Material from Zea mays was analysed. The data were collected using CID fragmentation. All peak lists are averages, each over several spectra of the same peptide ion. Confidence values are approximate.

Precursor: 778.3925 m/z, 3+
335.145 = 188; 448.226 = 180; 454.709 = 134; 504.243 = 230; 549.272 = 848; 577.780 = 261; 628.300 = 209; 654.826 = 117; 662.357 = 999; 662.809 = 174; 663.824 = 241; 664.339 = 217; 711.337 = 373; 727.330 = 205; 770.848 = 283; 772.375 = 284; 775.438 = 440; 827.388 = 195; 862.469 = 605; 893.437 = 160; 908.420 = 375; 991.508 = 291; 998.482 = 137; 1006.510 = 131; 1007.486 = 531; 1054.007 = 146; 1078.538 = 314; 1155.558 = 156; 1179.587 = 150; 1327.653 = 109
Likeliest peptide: VHADPLSGMVFTSESILTIC(cam)R, 0.99
Elemental formula: C101H165N27O32S2 | Intensity explained: 84% | Order not shown by the fragments: V1-M9, C20-R21
Labelled peaks: 335.145 (y2), 448.226 (y3), 549.272 (y4), 662.357 (y5), 775.438 (y6), 862.469 (y7), 991.508 (y8), 1078.538 (y9), 1179.587 (y10), 663.824 (y11^2), 908.420 (b9), 454.709 (b9^2), 1007.486 (b10), 504.243 (b10^2), 577.780 (b11^2), 628.300 (b12^2), 654.826 (y11-H2O^2), 662.809 (b13-H2O^2), 727.330 (b14-H2O^2), 770.848 (b15-H2O^2), 827.388 (b16-H2O^2), 772.375 (precursor-H2O^3)